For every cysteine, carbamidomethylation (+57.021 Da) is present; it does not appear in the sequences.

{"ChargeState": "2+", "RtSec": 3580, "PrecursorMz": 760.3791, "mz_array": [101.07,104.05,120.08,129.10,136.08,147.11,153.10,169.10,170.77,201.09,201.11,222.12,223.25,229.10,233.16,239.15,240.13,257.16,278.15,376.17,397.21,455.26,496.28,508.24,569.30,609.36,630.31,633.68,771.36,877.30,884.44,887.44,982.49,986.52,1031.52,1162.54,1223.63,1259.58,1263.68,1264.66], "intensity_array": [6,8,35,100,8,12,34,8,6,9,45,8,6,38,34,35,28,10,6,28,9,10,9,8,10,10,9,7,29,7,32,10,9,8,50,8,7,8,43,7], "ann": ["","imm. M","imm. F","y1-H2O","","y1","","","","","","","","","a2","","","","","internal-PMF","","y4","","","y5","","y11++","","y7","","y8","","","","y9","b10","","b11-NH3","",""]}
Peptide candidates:
1. FLPMFLSDNPNPK - 90%
Elemental formula: C71H106N16O19S
Theoretical neutral mass: 1518.7541 Da
Mass error: -6.9 ppm
Protein match: NPC intracellular cholesterol transporter 1 (NPC1, O15118)
Position in protein: 998-1010
Protein's organism: Homo sapiens
Measured neutral mass: 1518.744 Da
Residues the ladder does not order: F1-L2, P3-M4, S7-D8, N11-P12

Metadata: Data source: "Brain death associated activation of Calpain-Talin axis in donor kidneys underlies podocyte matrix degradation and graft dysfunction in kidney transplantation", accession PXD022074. The origin of the sample is Homo sapiens. The study asks whether proteolytic degradation of podocyte cytoskeletal proteins in kidneys donated after brain death relates to post-transplant graft dysfunction. Pooled donor kidney biopsies from suboptimal and good outcome groups were separated by SDS-PAGE, and gel lanes were cut into slices for protein topography and migration analysis (PROTOMAP). Each pool was run in two aliquot lanes. Biopsies homogenised in RIPA with inhibitors; pools of five per outcome separated by SDS-PAGE, lanes cut into horizontal slices, in-gel reduction, alkylation and trypsin digestion; nano-UHPLC-MS/MS on Q Exactive HF, label-free. Recorded for this sample: run type: fraction series; material: kidney cortex biopsy, pooled; fraction: gel slice 05. The digest was prepared with trypsin. Spectrometer: Q Exactive HF.